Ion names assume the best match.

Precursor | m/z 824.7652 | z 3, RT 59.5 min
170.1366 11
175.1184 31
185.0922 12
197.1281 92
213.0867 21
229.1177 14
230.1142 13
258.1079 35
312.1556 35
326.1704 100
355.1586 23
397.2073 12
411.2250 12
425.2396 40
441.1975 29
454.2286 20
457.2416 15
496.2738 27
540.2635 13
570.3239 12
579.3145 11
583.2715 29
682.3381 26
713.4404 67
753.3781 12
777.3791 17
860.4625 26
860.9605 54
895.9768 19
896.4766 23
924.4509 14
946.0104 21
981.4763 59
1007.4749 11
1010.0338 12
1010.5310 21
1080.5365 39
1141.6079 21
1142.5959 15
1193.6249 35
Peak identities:
- 175.1184: y_1
- 230.1142: a_3
- 258.1079: b_3
- 312.1556: int. DPV
- 326.1704: int. PVE
- 355.1586: b_4
- 397.2073: int. EVAP
- 411.2250: int. PVVD
- 425.2396: int. PVEV
- 441.1975: int. DPVE
- 454.2286: b_5
- 496.2738: int. PVEVA
- 579.3145: int. PAPVVD
- 583.2715: b_6
- 682.3381: b_7
- 713.4404: y_6
- 753.3781: b_8
- 860.4625: y_17^2+
- 895.9768: y_18^2+
- 896.4766: y_18^2+ M+1
- 1010.0338: y_20^2+
- 1010.5310: y_20^2+ M+1
- 1141.6079: y_11
Top hit: AADPVEVAPAPVVDAANGDAPLTRR, probable
Mods: none
Precursor error: -1.2 ppm
Bond coverage: 9 of 24
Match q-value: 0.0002
Probably co-isolated: TGAAGVLVGFGGGAASTTR/2 at m/z 825.43, with b_6 457.2416, b_7 570.3239, y_9 777.3791, y_10 924.4509, y_11 981.4763, y_12 1080.5365, y_13 1193.6249

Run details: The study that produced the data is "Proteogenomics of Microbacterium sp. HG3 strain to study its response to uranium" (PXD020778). The specimen is from Microbacterium sp. Digestion: trypsin. The instrument was Q Exactive HF.